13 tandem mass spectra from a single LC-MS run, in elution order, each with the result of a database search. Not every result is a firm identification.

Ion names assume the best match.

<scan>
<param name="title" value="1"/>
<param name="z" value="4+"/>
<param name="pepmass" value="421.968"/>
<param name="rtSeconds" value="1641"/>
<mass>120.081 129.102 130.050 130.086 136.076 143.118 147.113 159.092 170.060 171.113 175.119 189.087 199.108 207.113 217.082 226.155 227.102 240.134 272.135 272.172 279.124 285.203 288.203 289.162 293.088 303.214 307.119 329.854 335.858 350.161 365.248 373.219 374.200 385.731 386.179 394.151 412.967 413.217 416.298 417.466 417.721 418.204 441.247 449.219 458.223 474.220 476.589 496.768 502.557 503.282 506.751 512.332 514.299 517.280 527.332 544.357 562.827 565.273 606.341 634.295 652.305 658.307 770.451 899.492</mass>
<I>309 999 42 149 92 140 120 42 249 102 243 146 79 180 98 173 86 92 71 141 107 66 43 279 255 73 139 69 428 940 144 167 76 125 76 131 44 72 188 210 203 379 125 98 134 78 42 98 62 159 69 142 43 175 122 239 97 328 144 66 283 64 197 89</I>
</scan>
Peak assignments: 175.119 (y1+ +R) | 289.162 (y2+ +N) | 418.204 (y3+ +E) | 565.273 (y4+ +F) | 652.305 (y5+ +S) | 474.220 (y8++ +ASH) | 512.332 (b5+) | 517.280 (b10++) | 374.200 (b11+++ +S) | 272.135 (y2-NH3+) | 634.295 (y5-H2O+) | 386.179 (y6-H2O++) | 417.466 (precursor-H2O++++) | 120.081 (F immonium) | 417.721 (precursor-H2O++++ isotope)
Leading candidate: GGLRKPEASHSFENR (very high, 99%)

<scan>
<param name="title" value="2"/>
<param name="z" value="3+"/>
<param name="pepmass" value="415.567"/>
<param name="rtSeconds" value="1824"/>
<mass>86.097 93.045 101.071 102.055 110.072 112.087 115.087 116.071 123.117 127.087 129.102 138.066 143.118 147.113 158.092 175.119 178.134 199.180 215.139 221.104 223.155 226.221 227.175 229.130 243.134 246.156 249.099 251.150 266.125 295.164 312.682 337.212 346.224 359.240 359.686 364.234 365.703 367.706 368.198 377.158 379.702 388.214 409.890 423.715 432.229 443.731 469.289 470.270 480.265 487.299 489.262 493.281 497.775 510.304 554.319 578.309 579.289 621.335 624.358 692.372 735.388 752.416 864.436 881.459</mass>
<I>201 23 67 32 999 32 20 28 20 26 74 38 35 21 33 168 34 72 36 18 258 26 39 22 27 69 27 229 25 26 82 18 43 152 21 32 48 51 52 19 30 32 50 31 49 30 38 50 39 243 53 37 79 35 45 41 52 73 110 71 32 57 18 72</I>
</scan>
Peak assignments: 147.113 (y1+ +K) | 881.459 (y7+) | 497.775 (y8++ +L) | 554.319 (y9++ +L) | 251.150 (b2+ +HL) | 364.234 (b3+ +L) | 129.102 (y1-H2O+) | 116.071 (y2-NH3++) | 864.436 (y7-NH3+) | 432.229 (y7-H2O++) | 489.262 (y8-NH3++) | 346.224 (b3-H2O+) | 223.155 (a2+) | 409.890 (precursor-NH3+++) | 199.180 (internal LL-CO) | 215.139 (internal IT) | 227.175 (internal LL) | 243.134 (internal EL) | 86.097 (L/I immonium) | 102.055 (E immonium) | 110.072 (H immonium)
Leading candidate: HLLDELYITK (moderate, 80%)

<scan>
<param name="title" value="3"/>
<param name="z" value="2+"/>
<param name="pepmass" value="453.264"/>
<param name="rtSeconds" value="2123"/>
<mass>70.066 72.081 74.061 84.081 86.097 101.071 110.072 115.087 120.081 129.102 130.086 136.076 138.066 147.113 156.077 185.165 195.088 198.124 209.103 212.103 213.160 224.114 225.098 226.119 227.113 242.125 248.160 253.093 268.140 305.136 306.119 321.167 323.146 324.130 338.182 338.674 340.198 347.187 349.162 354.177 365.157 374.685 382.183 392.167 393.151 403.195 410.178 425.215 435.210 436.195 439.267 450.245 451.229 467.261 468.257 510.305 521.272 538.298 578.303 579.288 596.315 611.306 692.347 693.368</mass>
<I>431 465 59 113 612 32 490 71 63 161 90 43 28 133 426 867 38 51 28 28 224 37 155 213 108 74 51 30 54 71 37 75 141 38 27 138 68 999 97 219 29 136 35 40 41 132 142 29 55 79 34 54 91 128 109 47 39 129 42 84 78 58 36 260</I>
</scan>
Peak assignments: 156.077 (y1+ +H) | 227.113 (y2+ +A) | 340.198 (y3+ +L) | 468.257 (y4+ +Q) | 596.315 (y5+ +Q) | 693.368 (y6+ +P) | 347.187 (y6++) | 213.160 (b2+ +LV) | 138.066 (y1-H2O+) | 209.103 (y2-H2O+) | 450.245 (y4-H2O+) | 451.229 (y4-NH3+) | 226.119 (y4-NH3++) | 579.288 (y5-NH3+) | 338.674 (y6-NH3++) | 185.165 (a2+) | 354.177 (internal PQQ) | 467.261 (internal PQQL) | 538.298 (internal PQQLA) | 70.066 (P immonium) | 72.081 (V immonium) | 86.097 (L/I immonium) | 101.071 (Q immonium) | 110.072 (H immonium)
Leading candidate: LVPQQLAH (very high, 99%)

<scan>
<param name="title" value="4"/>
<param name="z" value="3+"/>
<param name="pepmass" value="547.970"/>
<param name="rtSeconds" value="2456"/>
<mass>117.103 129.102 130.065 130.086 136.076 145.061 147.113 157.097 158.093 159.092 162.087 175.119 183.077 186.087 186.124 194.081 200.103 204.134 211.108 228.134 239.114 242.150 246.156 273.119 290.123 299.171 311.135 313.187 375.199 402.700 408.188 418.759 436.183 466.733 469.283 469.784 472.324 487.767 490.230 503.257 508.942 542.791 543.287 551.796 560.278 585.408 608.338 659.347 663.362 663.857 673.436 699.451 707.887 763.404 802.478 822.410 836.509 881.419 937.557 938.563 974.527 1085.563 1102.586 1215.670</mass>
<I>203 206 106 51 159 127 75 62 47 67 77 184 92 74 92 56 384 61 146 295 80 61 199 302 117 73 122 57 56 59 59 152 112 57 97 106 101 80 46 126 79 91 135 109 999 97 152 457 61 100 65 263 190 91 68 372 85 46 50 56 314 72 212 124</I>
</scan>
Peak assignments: 147.113 (y1+ +K) | 1102.586 (y10+) | 551.796 (y10++) | 1215.670 (y11+ +L) | 608.338 (y11++) | 707.887 (y13++ +AQ) | 228.134 (b2+ +QV) | 299.171 (b3+ +A) | 129.102 (y1-H2O+) | 130.086 (y1-NH3+) | 1085.563 (y10-NH3+) | 542.791 (y10-H2O++) | 543.287 (y10-NH3++) | 663.362 (y12-H2O++) | 663.857 (y12-NH3++) | 211.108 (b2-NH3+) | 313.187 (internal AQL) | 136.076 (Y immonium)
Leading candidate: QVAQLHPLSGYSITK (high, 85%)
Probably mixed in: GVTHNIALLR (2+, m/z 547.33): 157.097 (b2+) | 175.119 (y1+) | 472.324 (y4+) | 585.408 (y5+) | 699.451 (y6+) | 836.509 (y7+) | 937.557 (y8+)

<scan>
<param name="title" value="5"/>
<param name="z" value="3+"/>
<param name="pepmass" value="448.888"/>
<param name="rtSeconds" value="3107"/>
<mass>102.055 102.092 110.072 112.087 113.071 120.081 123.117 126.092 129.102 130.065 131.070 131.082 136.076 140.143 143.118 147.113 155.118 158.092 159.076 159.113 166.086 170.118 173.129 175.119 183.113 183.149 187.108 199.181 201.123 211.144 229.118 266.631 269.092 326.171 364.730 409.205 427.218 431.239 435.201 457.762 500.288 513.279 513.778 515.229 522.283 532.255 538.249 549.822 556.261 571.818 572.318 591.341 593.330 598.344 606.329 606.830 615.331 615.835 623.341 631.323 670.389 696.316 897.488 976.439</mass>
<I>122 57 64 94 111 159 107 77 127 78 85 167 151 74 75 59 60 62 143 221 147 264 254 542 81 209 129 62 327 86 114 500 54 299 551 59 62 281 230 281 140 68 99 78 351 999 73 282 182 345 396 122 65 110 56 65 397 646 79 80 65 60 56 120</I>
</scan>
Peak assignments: 175.119 (y1+ +R) | 435.201 (y3+ +ME) | 532.255 (y4+ +P) | 266.631 (y4++) | 631.323 (y5+ +V) | 976.439 (y8+ +DTE) | 159.076 (b2+ +GT) | 158.092 (y1-NH3+) | 515.229 (y4-NH3+) | 696.316 (b7-H2O+) | 131.082 (a2+) | 326.171 (internal PLD) | 427.218 (internal TPLD) | 556.261 (internal PLDTE) | 102.055 (E immonium) | 112.087 (R-NH3 immonium)
Leading candidate: GTPLDTEVPMER (very high, 99%)

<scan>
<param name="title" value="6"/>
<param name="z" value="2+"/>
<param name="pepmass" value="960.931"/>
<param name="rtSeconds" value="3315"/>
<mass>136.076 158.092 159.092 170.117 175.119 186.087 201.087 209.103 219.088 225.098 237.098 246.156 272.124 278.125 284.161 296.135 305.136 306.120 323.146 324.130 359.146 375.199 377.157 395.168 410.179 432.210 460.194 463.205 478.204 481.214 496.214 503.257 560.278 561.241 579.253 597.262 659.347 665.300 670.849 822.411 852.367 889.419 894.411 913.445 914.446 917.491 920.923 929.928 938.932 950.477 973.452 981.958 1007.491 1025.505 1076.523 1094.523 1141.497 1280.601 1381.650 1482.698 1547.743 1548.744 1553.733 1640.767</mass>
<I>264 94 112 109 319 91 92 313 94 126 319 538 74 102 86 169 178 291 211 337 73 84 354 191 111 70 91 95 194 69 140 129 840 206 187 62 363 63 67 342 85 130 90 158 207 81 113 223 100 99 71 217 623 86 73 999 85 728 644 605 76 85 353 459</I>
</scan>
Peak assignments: none
Leading candidate: no reliable match

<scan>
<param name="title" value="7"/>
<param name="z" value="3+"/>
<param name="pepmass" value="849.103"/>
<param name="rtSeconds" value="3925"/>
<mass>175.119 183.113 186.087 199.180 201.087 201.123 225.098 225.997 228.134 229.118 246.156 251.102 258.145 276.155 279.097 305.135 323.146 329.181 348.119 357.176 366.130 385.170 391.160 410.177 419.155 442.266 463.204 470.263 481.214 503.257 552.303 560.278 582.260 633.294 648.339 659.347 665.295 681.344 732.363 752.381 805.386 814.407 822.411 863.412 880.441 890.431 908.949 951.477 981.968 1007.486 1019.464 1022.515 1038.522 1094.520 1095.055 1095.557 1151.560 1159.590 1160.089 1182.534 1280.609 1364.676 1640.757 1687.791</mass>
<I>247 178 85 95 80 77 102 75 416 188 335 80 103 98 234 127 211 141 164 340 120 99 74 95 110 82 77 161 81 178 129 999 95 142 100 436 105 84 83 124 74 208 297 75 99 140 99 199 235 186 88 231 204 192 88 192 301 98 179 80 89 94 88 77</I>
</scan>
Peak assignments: 276.155 (y2+ +EK) | 552.303 (y4+ +YI) | 681.344 (y5+ +E) | 752.381 (y6+ +A) | 880.441 (y7+ +Q) | 951.477 (y8+ +A) | 1022.515 (y9+ +A) | 1151.560 (y10+ +E) | 1364.676 (y12+ +NV) | 1687.791 (y15+ +GHE) | 1038.522 (y18++ +IFK) | 1095.055 (y19++ +I) | 1159.590 (y20++ +E) | 228.134 (b3+ +GAV) | 357.176 (b4+ +E) | 470.263 (b5+ +I) | 648.339 (b12++) | 258.145 (y2-H2O+) | 863.412 (y7-NH3+) | 329.181 (a4+) | 442.266 (a5+) | 1095.557 (y19++ isotope) | 1160.089 (y20++ isotope)
Leading candidate: GAVEIIFKGHENVEAAQAEYIEK (very high, 99%)

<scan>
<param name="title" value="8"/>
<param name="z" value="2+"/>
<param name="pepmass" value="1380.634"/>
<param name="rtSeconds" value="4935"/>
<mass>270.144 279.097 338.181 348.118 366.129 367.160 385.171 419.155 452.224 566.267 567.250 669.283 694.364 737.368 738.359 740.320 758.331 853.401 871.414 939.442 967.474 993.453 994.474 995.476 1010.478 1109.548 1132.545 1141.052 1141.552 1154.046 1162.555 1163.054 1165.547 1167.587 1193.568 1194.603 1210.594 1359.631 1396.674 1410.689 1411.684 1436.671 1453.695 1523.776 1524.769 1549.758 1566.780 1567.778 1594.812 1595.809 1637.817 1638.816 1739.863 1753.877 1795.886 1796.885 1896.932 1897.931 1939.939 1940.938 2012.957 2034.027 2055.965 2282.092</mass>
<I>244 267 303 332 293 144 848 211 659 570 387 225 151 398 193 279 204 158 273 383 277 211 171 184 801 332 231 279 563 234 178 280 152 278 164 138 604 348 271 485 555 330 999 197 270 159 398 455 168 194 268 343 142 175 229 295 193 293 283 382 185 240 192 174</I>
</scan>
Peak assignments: none
Leading candidate: no confident match

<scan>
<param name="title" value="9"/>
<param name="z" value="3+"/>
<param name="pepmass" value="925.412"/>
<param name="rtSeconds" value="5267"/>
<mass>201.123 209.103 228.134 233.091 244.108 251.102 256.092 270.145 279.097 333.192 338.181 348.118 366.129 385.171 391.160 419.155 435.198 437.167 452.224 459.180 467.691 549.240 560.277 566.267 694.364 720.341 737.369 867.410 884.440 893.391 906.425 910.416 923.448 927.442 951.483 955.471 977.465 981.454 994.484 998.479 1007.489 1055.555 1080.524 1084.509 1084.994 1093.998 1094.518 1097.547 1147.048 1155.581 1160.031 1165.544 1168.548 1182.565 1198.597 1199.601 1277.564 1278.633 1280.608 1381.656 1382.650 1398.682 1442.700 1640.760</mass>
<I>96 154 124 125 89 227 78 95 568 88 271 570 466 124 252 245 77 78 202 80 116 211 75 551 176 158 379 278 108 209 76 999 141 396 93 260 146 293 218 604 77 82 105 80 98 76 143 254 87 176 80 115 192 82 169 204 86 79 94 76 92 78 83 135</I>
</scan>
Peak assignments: none
Leading candidate: unassigned

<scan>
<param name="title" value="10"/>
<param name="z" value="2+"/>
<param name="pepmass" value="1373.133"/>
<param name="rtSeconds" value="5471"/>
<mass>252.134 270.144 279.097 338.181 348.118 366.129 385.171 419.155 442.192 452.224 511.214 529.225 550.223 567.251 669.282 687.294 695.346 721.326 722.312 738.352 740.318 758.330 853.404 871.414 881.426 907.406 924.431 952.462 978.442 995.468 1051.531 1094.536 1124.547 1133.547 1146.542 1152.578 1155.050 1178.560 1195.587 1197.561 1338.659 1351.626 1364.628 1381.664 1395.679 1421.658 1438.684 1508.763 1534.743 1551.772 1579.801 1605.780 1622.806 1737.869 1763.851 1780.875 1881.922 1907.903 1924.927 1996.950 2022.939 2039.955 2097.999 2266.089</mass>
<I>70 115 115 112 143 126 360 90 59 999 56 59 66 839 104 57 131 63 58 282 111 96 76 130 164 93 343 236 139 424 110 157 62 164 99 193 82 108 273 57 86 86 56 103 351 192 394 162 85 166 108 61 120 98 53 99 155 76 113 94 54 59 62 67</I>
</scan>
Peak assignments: none
Leading candidate: not identified

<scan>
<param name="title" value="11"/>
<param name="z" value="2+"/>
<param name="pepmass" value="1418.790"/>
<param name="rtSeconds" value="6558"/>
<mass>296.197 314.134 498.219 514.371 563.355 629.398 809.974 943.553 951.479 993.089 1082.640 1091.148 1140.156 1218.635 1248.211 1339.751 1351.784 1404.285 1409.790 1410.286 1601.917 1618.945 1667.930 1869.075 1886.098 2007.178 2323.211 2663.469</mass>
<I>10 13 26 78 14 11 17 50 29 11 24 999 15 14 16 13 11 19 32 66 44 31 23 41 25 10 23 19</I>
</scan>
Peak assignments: 514.371 (y4+) | 629.398 (y5+ +D) | 1351.784 (y12+) | 1618.945 (y15+ +PIG) | 809.974 (y15++) | 1886.098 (y18+ +PAV) | 943.553 (y18++) | 993.089 (y19++ +V) | 1091.148 (y21++ +PV) | 1339.751 (y26++) | 951.479 (b10+) | 1218.635 (b13+ +PAV) | 2323.211 (b24+) | 1601.917 (y15-NH3+) | 1869.075 (y18-NH3+) | 1082.640 (y21-NH3++) | 1140.156 (y22-NH3++) | 1409.790 (precursor-H2O++) | 1410.286 (precursor-NH3++) | 296.197 (internal PVV) | 314.134 (internal PTD) | 498.219 (internal PSPTD) | 563.355 (internal PVVPAV)
Leading candidate: ASPSPTDPVVPAVPIGPPPAGFRDILLR (high, 90%)

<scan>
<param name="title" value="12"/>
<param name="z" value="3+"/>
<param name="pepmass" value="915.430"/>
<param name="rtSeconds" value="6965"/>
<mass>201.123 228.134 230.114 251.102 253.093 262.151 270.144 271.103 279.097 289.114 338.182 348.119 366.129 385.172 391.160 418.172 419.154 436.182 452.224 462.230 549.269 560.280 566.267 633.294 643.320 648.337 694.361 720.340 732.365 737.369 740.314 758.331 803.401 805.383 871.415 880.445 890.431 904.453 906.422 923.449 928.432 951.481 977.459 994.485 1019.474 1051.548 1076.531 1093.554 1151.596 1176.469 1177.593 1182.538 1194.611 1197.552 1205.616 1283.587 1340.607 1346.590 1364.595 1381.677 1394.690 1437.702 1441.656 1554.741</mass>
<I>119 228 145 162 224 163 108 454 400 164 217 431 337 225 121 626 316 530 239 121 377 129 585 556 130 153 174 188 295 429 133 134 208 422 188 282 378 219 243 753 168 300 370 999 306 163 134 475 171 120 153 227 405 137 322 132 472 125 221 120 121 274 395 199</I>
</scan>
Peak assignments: none
Leading candidate: no reliable match

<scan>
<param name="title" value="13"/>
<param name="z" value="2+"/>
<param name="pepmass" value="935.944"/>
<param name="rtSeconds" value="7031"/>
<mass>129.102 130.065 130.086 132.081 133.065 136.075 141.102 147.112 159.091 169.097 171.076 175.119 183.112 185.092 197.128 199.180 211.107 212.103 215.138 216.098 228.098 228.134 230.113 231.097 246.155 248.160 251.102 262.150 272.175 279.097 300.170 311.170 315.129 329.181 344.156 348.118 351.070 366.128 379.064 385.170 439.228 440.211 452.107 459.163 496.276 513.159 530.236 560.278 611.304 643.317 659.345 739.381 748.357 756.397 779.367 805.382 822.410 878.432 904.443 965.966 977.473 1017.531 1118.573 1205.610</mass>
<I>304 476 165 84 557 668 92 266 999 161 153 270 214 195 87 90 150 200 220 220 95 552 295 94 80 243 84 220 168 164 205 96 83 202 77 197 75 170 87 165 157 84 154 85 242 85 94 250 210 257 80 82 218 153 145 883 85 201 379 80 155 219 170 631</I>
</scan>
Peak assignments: none
Leading candidate: no peptide assigned

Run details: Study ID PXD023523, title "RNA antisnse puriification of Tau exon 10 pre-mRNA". Taxonomy: Homo sapiens. Conditions of this sample: strain: SH-SY5Y; material: cells; genotype: stably expressing Tau minigene; treatment: GAPDH mRNA probe pull-down (control); extract: RNA antisense purification after UV crosslinking. Peptides were generated by digestion with trypsin. How were the spectra acquired? On Q Exactive HF, using HCD.